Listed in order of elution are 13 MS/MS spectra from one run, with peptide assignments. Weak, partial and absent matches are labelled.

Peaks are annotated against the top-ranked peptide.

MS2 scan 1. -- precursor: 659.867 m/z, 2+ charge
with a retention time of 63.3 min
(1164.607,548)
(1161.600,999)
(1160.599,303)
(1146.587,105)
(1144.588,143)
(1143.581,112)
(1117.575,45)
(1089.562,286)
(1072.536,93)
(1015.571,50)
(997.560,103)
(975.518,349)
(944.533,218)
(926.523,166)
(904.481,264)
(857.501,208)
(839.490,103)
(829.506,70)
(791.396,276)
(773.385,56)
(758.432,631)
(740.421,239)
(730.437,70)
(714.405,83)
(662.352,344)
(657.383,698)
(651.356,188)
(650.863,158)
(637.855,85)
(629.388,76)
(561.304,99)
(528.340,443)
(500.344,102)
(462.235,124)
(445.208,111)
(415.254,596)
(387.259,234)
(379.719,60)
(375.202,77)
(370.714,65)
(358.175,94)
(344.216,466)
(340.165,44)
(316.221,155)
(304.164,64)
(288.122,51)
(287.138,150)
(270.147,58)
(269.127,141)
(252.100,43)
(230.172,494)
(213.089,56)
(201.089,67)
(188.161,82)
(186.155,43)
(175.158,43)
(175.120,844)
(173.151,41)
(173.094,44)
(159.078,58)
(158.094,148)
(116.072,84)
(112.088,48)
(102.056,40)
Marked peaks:
m/z 102.056: E immonium
m/z 112.088: R-17 immonium
m/z 158.094: y1-17
m/z 159.078: internal SA
m/z 173.094: internal AE-28
m/z 175.120: y1
m/z 201.089: internal AE
m/z 230.172: tag ion
m/z 287.138: y2-17
m/z 288.122: internal SAE
m/z 304.164: y2
m/z 316.221: a1
m/z 344.216: b1
m/z 358.175: y3-17
m/z 375.202: y3
m/z 387.259: a2
m/z 415.254: b2
m/z 445.208: y4-17
m/z 462.235: y4
m/z 500.344: a3
m/z 528.340: b3
m/z 561.304: y5
m/z 629.388: a4
m/z 650.863: precursor-18(2+)
m/z 651.356: precursor-17(2+)
m/z 657.383: b4
m/z 662.352: y6
m/z 730.437: a5
m/z 740.421: b5-18
m/z 758.432: b5
m/z 773.385: y7-18
m/z 791.396: y7
m/z 829.506: a6
m/z 839.490: b6-18
m/z 857.501: b6
m/z 904.481: y8
m/z 926.523: b7-18
m/z 944.533: b7
m/z 975.518: y9
m/z 997.560: b8-18
m/z 1015.571: b8
ID: (tmt)-NAIETVSAER [99%]
Monoisotopic mass: 1317.7091 Da; Share of listed intensity explained: 71%; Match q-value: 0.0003; Species: Desulfitobacterium hafniense

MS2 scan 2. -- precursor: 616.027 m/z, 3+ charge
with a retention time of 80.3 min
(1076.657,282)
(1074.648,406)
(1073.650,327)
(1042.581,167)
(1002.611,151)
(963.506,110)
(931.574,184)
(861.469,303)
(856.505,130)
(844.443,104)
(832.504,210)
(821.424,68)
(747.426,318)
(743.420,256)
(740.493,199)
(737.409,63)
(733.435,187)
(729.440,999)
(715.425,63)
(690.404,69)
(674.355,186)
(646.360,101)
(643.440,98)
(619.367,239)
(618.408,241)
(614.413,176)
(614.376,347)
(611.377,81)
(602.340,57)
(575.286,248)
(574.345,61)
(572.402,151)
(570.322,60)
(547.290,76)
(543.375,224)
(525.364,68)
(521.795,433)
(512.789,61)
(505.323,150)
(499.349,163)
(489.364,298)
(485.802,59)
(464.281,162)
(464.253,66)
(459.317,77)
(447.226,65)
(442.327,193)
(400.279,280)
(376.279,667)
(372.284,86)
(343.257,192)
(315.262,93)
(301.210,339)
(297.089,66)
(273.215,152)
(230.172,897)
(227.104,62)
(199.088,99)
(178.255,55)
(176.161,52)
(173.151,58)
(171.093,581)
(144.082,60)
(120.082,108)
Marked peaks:
m/z 230.172: tag ion
m/z 376.279: y1
m/z 464.281: b6(2+)
m/z 489.364: y2
m/z 512.789: b7-18(2+)
m/z 521.795: b7(2+)
m/z 570.322: b8(2+)
m/z 572.402: y3-64
m/z 611.377: b3-17
m/z 643.440: y4-64
m/z 740.493: y5-64
m/z 1042.581: b7
ID: (tmt)-RELLADDPAM(ox)LK(tmt) [70%]; something else [30%]

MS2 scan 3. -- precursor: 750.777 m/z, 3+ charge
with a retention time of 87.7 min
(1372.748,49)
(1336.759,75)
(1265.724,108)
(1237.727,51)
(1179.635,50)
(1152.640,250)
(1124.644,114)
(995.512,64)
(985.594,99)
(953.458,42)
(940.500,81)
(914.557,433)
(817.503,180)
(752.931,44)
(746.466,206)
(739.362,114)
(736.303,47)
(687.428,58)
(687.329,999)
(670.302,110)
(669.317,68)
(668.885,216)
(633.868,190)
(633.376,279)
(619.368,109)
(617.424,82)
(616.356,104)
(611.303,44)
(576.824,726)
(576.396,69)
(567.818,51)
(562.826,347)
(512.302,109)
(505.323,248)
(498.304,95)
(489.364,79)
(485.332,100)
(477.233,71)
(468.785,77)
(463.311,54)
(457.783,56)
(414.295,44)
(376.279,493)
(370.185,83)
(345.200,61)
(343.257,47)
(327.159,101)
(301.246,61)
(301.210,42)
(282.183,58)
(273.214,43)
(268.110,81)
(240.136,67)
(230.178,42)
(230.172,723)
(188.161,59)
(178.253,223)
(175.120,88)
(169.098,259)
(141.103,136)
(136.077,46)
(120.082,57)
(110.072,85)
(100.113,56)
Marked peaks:
m/z 120.082: F immonium
m/z 141.103: internal AP-28
m/z 169.098: internal AP
m/z 230.172: tag ion
m/z 240.136: internal APA
m/z 282.183: internal IAP
m/z 345.200: b1
m/z 376.279: y1
m/z 457.783: y6(2+)
m/z 468.785: b4(2+)
m/z 505.323: y2
m/z 512.302: b5(2+)
m/z 567.818: b6-18(2+)
m/z 576.824: b6(2+)
m/z 616.356: y3-17
m/z 633.376: y3
m/z 668.885: b8(2+)
m/z 746.466: y4
m/z 752.931: b10(2+)
m/z 817.503: y5
m/z 914.557: y6
m/z 985.594: y7
m/z 1124.644: a6
m/z 1152.640: b6
m/z 1237.727: a7
m/z 1265.724: b7
m/z 1336.759: b8
ID: (tmt)-DK(tmt)FSSEIAPALQQ(deam)K(tmt) [99%]
Monoisotopic mass: 2249.2876 Da; Share of listed intensity explained: 57%; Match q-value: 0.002; Species: Desulfitobacterium hafniense

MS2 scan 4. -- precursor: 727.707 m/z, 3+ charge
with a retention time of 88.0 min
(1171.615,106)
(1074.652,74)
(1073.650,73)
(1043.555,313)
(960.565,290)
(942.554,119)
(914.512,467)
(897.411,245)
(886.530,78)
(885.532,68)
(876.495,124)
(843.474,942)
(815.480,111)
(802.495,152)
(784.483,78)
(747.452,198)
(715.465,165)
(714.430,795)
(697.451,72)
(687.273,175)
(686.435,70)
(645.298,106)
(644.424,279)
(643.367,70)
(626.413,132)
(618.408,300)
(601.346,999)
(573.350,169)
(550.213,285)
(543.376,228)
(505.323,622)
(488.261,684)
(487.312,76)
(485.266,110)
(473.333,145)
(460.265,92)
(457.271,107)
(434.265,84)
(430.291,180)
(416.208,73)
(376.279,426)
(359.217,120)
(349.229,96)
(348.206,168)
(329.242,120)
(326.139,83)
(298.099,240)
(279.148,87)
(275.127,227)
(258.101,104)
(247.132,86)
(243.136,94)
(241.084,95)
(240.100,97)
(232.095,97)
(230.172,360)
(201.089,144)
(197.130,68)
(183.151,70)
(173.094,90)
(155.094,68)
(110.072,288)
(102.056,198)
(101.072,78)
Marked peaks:
m/z 101.072: Q immonium
m/z 102.056: E immonium
m/z 110.072: H immonium
m/z 173.094: internal EA-28
m/z 201.089: internal EA
m/z 230.172: tag ion
m/z 243.136: internal EI
m/z 247.132: internal HH-28
m/z 275.127: internal HH
m/z 298.099: internal HC(cam)
m/z 348.206: internal PIH
m/z 359.217: b1
m/z 460.265: a2
m/z 485.266: internal EILE
m/z 488.261: b2
m/z 550.213: y4
m/z 573.350: a3
m/z 601.346: b3
m/z 645.298: internal PIHHC(cam)
m/z 686.435: a4
m/z 687.273: y5
m/z 714.430: b4
m/z 815.480: a5
m/z 843.474: b5
m/z 897.411: y7
m/z 914.512: b6
m/z 1043.555: b7
m/z 1171.615: b8
ID: (tmt)-EEILEAEQLPIHHC(cam)AY [99%]
Monoisotopic mass: 2180.0775 Da; Share of listed intensity explained: 60%; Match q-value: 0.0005; Species: Desulfitobacterium hafniense

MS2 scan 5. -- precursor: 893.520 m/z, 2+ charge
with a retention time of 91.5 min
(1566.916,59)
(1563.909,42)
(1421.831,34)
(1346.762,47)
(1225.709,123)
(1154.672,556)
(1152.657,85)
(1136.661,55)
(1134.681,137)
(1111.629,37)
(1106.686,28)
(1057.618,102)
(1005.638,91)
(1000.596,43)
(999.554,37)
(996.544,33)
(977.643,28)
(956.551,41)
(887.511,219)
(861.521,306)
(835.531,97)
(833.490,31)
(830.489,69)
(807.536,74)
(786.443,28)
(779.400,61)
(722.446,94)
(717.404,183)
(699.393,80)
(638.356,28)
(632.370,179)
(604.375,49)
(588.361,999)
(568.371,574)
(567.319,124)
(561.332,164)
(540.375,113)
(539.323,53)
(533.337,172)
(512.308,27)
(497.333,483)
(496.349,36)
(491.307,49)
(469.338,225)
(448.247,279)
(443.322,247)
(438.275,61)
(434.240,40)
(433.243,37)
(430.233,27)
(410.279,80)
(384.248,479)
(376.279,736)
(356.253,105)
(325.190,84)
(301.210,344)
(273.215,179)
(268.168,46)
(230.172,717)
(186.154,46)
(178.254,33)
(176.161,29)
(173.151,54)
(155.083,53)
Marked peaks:
m/z 155.083: internal PG
m/z 230.172: tag ion
m/z 268.168: internal PGL
m/z 273.215: a1
m/z 301.210: b1
m/z 325.190: internal PGLG
m/z 376.279: y1
m/z 384.248: b2-64
m/z 430.233: b2-18
m/z 438.275: internal PGLGL
m/z 448.247: b2
m/z 491.307: y2
m/z 497.333: b3-64
m/z 533.337: a3
m/z 561.332: b3
m/z 567.319: internal PGLGLE
m/z 568.371: b4-64
m/z 588.361: y3
m/z 604.375: a4
m/z 632.370: b4
m/z 699.393: y4-18
m/z 717.404: y4
m/z 722.446: b6-64
m/z 786.443: b6
m/z 830.489: y5
m/z 835.531: b7-64
m/z 861.521: precursor-64(2+)
m/z 887.511: y6
m/z 956.551: b8
m/z 1000.596: y7
m/z 1005.638: b9-64
m/z 1057.618: y8
m/z 1134.681: b10-64
m/z 1136.661: y9-18
m/z 1154.672: y9
m/z 1225.709: y10
m/z 1346.762: b12-64
m/z 1421.831: y12-64
ID: (tmt)-AM(ox)IAPGLGLEPDK(tmt) [99%]
Monoisotopic mass: 1785.0112 Da; Share of listed intensity explained: 83%; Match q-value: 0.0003; Species: Desulfitobacterium hafniense

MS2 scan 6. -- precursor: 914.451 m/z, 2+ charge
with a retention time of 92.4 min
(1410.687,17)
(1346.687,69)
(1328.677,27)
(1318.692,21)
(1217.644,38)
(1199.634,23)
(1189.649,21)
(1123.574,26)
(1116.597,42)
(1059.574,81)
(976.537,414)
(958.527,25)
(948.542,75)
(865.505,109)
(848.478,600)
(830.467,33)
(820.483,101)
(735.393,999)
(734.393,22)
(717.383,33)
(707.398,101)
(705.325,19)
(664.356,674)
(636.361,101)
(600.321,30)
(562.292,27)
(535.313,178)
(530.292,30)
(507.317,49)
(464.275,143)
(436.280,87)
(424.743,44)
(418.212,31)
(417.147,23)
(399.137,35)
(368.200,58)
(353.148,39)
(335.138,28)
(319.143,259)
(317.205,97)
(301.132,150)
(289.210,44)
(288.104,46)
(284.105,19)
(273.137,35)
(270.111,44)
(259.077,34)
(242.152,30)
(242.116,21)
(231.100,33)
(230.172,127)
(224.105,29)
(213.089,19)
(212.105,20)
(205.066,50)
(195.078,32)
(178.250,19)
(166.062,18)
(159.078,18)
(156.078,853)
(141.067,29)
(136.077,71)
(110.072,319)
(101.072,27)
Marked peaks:
m/z 101.072: Q immonium
m/z 110.072: H immonium
m/z 136.077: Y immonium
m/z 141.067: internal GT-18
m/z 156.078: y1
m/z 159.078: internal GT
m/z 205.066: internal M(ox)G
m/z 213.089: internal TE-18
m/z 230.172: tag ion
m/z 231.100: internal TE
m/z 242.152: internal LQ
m/z 289.210: a1
m/z 301.132: y2-18
m/z 317.205: b1
m/z 319.143: y2
m/z 418.212: y3
m/z 436.280: a2
m/z 464.275: b2
m/z 507.317: a3
m/z 535.313: b3
m/z 636.361: a4
m/z 664.356: b4
m/z 705.325: y6
m/z 707.398: a5
m/z 717.383: b5-18
m/z 735.393: b5
m/z 820.483: a6
m/z 830.467: b6-18
m/z 848.478: b6
m/z 948.542: a7
m/z 958.527: b7-18
m/z 976.537: b7
m/z 1059.574: b8-64
m/z 1116.597: b9-64
m/z 1123.574: b8
m/z 1217.644: b10-64
m/z 1346.687: b11-64
m/z 1410.687: b11
ID: (tmt)-SFAEALQM(ox)GTEVYH [99%]
Monoisotopic mass: 1826.8712 Da; Share of listed intensity explained: 88%; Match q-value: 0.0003; Species: Desulfitobacterium hafniense

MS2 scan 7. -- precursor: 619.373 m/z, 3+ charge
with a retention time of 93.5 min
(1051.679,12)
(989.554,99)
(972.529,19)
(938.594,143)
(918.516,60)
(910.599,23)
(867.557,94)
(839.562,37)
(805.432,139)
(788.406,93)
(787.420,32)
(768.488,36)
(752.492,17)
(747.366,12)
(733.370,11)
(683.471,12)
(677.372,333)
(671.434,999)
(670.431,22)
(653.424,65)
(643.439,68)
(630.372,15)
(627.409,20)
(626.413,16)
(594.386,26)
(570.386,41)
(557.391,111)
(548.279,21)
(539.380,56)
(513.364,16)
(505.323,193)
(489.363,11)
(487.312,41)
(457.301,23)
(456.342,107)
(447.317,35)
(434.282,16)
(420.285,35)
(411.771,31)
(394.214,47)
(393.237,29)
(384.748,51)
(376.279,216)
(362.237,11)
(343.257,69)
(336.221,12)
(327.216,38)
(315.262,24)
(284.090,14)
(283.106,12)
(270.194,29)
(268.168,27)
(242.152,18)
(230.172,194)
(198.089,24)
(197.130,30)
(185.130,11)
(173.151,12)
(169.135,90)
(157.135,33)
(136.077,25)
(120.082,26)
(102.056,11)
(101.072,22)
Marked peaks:
m/z 101.072: Q immonium
m/z 102.056: E immonium
m/z 157.135: internal AI-28
m/z 169.135: internal PV-28
m/z 185.130: internal AI
m/z 197.130: internal PV
m/z 230.172: tag ion
m/z 242.152: internal IQ
m/z 268.168: internal PVA
m/z 315.262: a1
m/z 343.257: b1
m/z 376.279: y1
m/z 394.214: y5-18(2+)
m/z 456.342: b2
m/z 487.312: y2-18
m/z 505.323: y2
m/z 539.380: b3-18
m/z 557.391: b3
m/z 643.439: a4
m/z 653.424: b4-18
m/z 671.434: b4
m/z 677.372: y4
m/z 768.488: b5
m/z 787.420: y5-18
m/z 788.406: y5-17
m/z 805.432: y5
m/z 839.562: a6
m/z 867.557: b6
m/z 910.599: a7
m/z 918.516: y6
m/z 938.594: b7
m/z 972.529: y7-17
m/z 989.554: y7
m/z 1051.679: b8
ID: (tmt)-LLTNPVAIQGDEK(tmt) [99%]
Monoisotopic mass: 1855.0821 Da; Share of listed intensity explained: 84%; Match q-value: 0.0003; Species: Desulfitobacterium hafniense

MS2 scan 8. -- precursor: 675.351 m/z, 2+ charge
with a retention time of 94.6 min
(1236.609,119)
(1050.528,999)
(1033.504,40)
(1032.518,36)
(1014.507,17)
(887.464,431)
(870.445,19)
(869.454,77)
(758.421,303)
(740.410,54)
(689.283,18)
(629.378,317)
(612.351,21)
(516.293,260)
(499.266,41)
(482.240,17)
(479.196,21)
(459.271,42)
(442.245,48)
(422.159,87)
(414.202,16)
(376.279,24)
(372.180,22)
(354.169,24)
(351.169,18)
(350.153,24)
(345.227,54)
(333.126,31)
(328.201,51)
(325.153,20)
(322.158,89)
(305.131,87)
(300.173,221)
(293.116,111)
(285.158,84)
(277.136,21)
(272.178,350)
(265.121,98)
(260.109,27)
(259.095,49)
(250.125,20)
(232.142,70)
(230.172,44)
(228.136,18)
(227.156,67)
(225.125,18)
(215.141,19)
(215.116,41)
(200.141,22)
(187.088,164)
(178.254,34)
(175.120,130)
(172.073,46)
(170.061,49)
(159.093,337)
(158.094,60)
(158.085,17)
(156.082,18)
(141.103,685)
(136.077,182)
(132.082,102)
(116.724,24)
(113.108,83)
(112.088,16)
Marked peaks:
m/z 112.088: R-17 immonium
m/z 136.077: Y immonium
m/z 158.094: y1-17
m/z 159.093: W immonium
m/z 172.073: internal GN
m/z 175.120: y1
m/z 200.141: internal NL-28
m/z 215.116: y2-17
m/z 228.136: internal NL
m/z 232.142: y2
m/z 259.095: internal EE
m/z 265.121: internal YE-28
m/z 272.178: a2
m/z 285.158: internal LGN
m/z 293.116: internal YE
m/z 300.173: b2
m/z 322.158: internal WY-28
m/z 328.201: y3-17
m/z 345.227: y3
m/z 350.153: internal WY
m/z 354.169: internal EEL-18
m/z 372.180: internal EEL
m/z 414.202: internal ELGN
m/z 422.159: internal YEE
m/z 442.245: y4-17
m/z 459.271: y4
m/z 479.196: internal WYE
m/z 499.266: y5-17
m/z 516.293: y5
m/z 612.351: y6-17
m/z 629.378: y6
m/z 740.410: y7-18
m/z 758.421: y7
m/z 869.454: y8-18
m/z 870.445: y8-17
m/z 887.464: y8
m/z 1032.518: y9-18
m/z 1033.504: y9-17
m/z 1050.528: y9
m/z 1236.609: y10
ID: IWYEELGNLGR [99%]
Monoisotopic mass: 1348.6776 Da; Share of listed intensity explained: 76%; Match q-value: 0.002; Species: Desulfitobacterium hafniense

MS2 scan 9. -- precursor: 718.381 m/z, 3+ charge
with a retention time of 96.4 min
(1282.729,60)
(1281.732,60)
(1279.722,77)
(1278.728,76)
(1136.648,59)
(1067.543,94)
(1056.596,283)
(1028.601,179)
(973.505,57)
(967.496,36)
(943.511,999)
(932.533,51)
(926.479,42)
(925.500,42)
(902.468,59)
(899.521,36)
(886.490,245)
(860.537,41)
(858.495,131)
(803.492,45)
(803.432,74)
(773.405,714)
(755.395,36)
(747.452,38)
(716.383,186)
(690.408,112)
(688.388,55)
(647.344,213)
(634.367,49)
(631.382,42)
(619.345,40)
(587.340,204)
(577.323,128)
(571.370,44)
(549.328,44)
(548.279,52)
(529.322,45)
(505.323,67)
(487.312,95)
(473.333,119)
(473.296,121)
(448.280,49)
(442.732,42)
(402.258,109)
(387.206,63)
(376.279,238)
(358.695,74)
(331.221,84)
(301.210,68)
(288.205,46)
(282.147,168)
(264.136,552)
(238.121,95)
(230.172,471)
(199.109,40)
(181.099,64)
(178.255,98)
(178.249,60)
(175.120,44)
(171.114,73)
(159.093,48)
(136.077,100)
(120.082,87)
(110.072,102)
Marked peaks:
m/z 136.077: Y immonium
m/z 175.120: y1
m/z 230.172: tag ion
m/z 288.205: y2
m/z 487.312: b3
m/z 619.345: a4
m/z 631.382: y5
m/z 647.344: b4
m/z 803.432: y7
m/z 902.468: b7
m/z 973.505: b8
m/z 1067.543: y9
ID: (tmt)-VSAC(cam)PTGALTYGDITELR [90%]
Monoisotopic mass: 2152.1037 Da; Share of listed intensity explained: 17%; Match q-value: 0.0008; Species: Desulfitobacterium hafniense

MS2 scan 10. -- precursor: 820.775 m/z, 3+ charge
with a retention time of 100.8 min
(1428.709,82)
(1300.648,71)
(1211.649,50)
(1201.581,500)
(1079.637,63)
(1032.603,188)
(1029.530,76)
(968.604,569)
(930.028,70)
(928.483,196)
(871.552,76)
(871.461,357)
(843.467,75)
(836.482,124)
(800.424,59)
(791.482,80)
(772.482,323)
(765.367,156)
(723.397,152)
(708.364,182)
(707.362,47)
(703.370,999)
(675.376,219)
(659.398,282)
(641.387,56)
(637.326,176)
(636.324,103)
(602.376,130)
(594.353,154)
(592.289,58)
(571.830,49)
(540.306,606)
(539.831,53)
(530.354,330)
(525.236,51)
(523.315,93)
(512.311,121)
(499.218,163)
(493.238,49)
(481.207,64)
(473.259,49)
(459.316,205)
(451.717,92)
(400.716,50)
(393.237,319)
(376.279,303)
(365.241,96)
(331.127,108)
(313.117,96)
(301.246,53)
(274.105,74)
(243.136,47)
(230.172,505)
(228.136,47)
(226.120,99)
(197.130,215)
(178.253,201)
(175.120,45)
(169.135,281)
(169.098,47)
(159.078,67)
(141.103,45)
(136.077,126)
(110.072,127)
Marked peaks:
m/z 136.077: Y immonium
m/z 141.103: internal PA-28
m/z 159.078: internal GT
m/z 169.098: internal PA
m/z 169.135: internal PV-28
m/z 197.130: internal PV
m/z 226.120: internal QP
m/z 228.136: internal VQ
m/z 230.172: tag ion
m/z 243.136: internal LE
m/z 274.105: internal TGD
m/z 331.127: internal GTGD
m/z 365.241: a1
m/z 376.279: y1
m/z 393.237: b1
m/z 459.316: y2-64
m/z 499.218: internal PAGTGD
m/z 512.311: a2
m/z 523.315: y2
m/z 530.354: y3-64
m/z 540.306: b2
m/z 571.830: y8-18(2+)
m/z 594.353: y3
m/z 659.398: y4-64
m/z 675.376: a3
m/z 703.370: b3
m/z 723.397: y4
m/z 772.482: y5-64
m/z 800.424: b4
m/z 836.482: y5
m/z 843.467: a5
m/z 871.461: b5
m/z 871.552: y6-64
m/z 928.483: b6
m/z 968.604: y7-64
m/z 1029.530: b7
m/z 1032.603: y7
m/z 1201.581: b9
m/z 1300.648: b10
m/z 1428.709: b11
ID: (tmt)-YFYPAGTGDVQPVLEAM(ox)K(tmt) [99%]
Monoisotopic mass: 2459.2812 Da; Share of listed intensity explained: 80%; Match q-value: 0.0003; Species: Desulfitobacterium hafniense

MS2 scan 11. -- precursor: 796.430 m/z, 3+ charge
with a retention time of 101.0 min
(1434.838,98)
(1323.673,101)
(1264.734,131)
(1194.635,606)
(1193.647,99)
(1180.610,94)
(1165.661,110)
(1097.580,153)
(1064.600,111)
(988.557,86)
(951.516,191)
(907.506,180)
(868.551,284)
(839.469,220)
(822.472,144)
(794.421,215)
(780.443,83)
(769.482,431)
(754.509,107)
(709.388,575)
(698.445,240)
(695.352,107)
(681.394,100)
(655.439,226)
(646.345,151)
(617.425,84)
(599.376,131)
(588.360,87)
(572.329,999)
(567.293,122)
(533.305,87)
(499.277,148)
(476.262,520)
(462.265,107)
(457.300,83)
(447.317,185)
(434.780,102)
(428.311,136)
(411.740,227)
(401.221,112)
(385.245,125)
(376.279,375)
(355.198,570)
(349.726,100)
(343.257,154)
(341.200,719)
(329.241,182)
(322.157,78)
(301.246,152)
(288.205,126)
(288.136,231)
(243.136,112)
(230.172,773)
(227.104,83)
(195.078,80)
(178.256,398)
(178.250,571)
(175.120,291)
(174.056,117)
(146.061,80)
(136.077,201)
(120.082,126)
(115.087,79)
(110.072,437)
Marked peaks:
m/z 110.072: H immonium
m/z 136.077: Y immonium
m/z 175.120: y1
m/z 227.104: internal EP
m/z 230.172: tag ion
m/z 243.136: internal LE
m/z 288.136: internal PW(kyn)
m/z 343.257: b1
m/z 355.198: b4(2+)
m/z 401.221: internal PW(kyn)L
m/z 411.740: b5(2+)
m/z 457.300: b2
m/z 476.262: b6(2+)
m/z 567.293: y4
m/z 572.329: b3
m/z 681.394: a4
m/z 695.352: y5
m/z 709.388: b4
m/z 794.421: y6
m/z 822.472: b5
m/z 907.506: y7
m/z 951.516: b6
m/z 1064.600: b7
m/z 1097.580: y8
m/z 1193.647: b8
m/z 1194.635: y9
m/z 1323.673: y10
ID: (tmt)-INDHLELEPW(kyn)LVQTYQR [90%]
Monoisotopic mass: 2386.2484 Da; Share of listed intensity explained: 53%; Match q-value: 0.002; Species: Desulfitobacterium hafniense

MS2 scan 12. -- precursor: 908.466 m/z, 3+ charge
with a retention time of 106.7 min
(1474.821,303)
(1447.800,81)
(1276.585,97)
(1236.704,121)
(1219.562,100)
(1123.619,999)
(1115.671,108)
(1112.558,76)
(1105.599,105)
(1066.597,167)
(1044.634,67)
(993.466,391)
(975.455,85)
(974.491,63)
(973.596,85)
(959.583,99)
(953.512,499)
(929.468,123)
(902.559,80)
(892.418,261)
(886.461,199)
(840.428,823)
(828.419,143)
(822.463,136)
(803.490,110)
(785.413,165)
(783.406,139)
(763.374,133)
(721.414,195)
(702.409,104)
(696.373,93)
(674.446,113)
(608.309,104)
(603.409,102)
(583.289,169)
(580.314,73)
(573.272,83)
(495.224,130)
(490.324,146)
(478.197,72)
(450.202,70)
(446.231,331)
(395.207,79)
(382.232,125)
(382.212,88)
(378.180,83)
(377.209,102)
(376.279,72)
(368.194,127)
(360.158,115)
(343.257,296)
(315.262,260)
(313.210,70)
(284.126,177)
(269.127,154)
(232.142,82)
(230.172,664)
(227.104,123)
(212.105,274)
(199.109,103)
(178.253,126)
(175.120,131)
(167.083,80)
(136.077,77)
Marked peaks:
m/z 136.077: Y immonium
m/z 175.120: y1
m/z 199.109: internal TP
m/z 212.105: internal PN
m/z 227.104: internal PE
m/z 230.172: tag ion
m/z 232.142: y2
m/z 269.127: internal GPN
m/z 284.126: internal PEG
m/z 377.209: b1
m/z 378.180: y3-17
m/z 382.212: internal GPNI
m/z 395.207: y3
m/z 495.224: internal PEGPN
m/z 583.289: y5
m/z 608.309: internal PEGPNI
m/z 696.373: y6
m/z 763.374: b4
m/z 783.406: y7
m/z 828.419: b5-64
m/z 840.428: y8
m/z 892.418: b5
m/z 929.468: b6-64
m/z 953.512: y9
m/z 975.455: b6-18
m/z 993.466: b6
m/z 1066.597: y10
m/z 1105.599: y11-18
m/z 1123.619: y11
m/z 1219.562: b8
m/z 1236.704: y12
m/z 1276.585: b9
m/z 1447.800: y14
ID: (tmt)-M(ox)C(cam)P(ox)IETPEGPNIGLIGSLSTYGR [75%]; something else [25%]

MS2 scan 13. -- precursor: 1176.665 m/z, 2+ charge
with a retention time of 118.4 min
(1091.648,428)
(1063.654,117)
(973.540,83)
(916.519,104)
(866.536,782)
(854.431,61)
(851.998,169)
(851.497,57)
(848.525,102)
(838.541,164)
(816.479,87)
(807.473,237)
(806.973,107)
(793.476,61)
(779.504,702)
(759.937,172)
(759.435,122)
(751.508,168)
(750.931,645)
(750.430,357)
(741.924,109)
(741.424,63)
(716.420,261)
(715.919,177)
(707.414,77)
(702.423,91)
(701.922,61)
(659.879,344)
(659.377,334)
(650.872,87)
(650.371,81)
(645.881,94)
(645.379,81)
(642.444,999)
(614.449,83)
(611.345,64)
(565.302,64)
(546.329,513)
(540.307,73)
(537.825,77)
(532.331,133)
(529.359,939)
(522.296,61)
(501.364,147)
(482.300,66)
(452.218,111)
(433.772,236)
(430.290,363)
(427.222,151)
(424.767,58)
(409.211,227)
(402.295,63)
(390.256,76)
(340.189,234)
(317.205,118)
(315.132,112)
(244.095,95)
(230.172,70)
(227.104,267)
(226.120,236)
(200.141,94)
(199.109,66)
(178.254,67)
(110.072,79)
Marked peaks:
m/z 110.072: H immonium
m/z 199.109: internal PE-28
m/z 226.120: internal PQ
m/z 227.104: internal PE
m/z 230.172: tag ion
m/z 244.095: internal EN
m/z 315.132: internal AEN
m/z 317.205: b1
m/z 340.189: internal PEL
m/z 402.295: a2
m/z 427.222: internal PELS
m/z 430.290: b2
m/z 452.218: internal PQPE
m/z 501.364: a3
m/z 522.296: y4
m/z 529.359: b3
m/z 540.307: internal PELSL
m/z 565.302: internal PQPEL
m/z 611.345: internal PELSLA
m/z 614.449: a4
m/z 642.444: b4
m/z 650.371: b10-18(2+)
m/z 650.872: b10-18(2+) M+1
m/z 659.377: b10(2+)
m/z 659.879: b10(2+) M+1
m/z 715.919: b11(2+)
m/z 716.420: b11(2+) M+1
m/z 750.430: b12-18(2+)
m/z 750.931: b12-18(2+) M+1
m/z 751.508: a5
m/z 759.435: b12(2+)
m/z 759.937: b12(2+) M+1
m/z 779.504: b5
m/z 806.973: b13-18(2+)
m/z 838.541: a6
m/z 848.525: b6-18
m/z 851.497: b14(2+)
m/z 866.536: b6
m/z 1063.654: a8
m/z 1091.648: b8
ID: (tmt)-SLVIHSPQPELSLAENILY [99%]
Monoisotopic mass: 2351.2940 Da; Share of listed intensity explained: 77%; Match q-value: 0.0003; Species: Desulfitobacterium hafniense

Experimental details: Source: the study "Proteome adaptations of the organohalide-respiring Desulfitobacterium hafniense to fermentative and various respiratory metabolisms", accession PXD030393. The analysed material came from Desulfitobacterium hafniense DCB-2. Sample conditions: strain: DCB-2; material: cells; extract: OFF-Gel peptide fraction; fraction: 02. enzyme=trypsin. The instrument in this experiment was Orbitrap Fusion Lumos; ions were fragmented by HCD.